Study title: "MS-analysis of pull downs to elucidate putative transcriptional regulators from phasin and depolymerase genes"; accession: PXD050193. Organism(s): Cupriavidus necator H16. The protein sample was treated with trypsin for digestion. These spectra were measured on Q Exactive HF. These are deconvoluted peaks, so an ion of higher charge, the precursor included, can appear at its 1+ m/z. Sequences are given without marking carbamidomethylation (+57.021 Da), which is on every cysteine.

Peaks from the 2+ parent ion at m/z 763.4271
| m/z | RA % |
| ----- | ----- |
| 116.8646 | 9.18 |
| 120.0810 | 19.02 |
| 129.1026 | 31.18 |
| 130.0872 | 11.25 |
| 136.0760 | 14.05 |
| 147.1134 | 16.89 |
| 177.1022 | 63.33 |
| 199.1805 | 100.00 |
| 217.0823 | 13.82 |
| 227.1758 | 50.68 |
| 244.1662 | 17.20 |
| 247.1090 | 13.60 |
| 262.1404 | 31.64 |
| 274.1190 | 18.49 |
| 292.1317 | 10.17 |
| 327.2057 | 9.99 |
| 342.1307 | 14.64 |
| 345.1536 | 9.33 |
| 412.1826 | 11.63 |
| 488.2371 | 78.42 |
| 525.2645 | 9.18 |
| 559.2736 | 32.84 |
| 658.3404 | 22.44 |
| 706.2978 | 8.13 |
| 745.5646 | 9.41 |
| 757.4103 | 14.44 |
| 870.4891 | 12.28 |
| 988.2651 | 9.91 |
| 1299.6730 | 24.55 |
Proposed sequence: LLSEGGVLVVAPEDK
Confidence: high, 99%
Alternative assignments: n/a
Elemental formula: C68H116N16O23
Mass error: -0.2 ppm
Matched intensity: 68%
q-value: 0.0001
Annotation: a2 at 199.1805, y4 at 488.2371, b2 at 227.1758, y5 at 559.2736, y2 at 262.1404, y1-H2O at 129.1026, y13 at 1299.6730, y6 at 658.3404, y1 at 147.1134, PED internal at 342.1307, y7 at 757.4103, SE internal at 217.0823, y8 at 870.4891, y1-NH3 at 130.0872, GGVL internal at 327.2057